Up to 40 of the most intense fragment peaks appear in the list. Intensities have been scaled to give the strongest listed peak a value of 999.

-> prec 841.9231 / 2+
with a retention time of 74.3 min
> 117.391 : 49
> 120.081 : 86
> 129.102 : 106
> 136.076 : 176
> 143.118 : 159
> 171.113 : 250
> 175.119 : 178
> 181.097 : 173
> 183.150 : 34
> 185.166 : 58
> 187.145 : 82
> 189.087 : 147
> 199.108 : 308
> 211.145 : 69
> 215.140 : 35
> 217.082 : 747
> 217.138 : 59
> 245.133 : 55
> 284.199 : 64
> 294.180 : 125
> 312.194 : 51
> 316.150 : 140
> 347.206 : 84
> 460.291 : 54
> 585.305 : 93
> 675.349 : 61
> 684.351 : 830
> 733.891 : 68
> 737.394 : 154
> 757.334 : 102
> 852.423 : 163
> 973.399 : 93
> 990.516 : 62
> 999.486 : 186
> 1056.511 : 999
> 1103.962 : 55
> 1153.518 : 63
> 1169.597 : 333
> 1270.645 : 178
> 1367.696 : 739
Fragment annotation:
mz,ion
120.081,immonium F
136.076,immonium Y
143.118,internal-IG-CO
171.113,internal-IG
175.119,y1
181.097,internal-PT-H2O
187.145,internal-TI-CO
189.087,a2
199.108,internal-PT
215.140,internal-TI
217.082,b2
294.180,internal-PTI-H2O
312.194,internal-PTI
316.150,b3
347.206,y3
460.291,y4
585.305,y10²⁺
675.349,y12-H2O²⁺
684.351,b7
733.891,y13²⁺
737.394,y6
852.423,y7
999.486,y8
1056.511,y9
1169.597,y10
1270.645,y11
1367.696,y12
Putative peptide: SEVPTIGFDNYLATR [99%]
PTMs: none; Elemental formula: C75H115N19O25; Calculated monoisotopic mass: 1681.8312 Da; Mass error: +0.3 ppm; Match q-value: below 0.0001; Organism: Paracoccus denitrificans; Observed mass: 1681.832 Da

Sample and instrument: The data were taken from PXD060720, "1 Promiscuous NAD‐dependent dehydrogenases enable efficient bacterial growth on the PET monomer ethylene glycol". Sample organism: Paracoccus denitrificans SD1. Recorded for this sample: material: cells. Protease: trypsin. Note that the data were acquired on Orbitrap Exploris 480 with HCD fragmentation.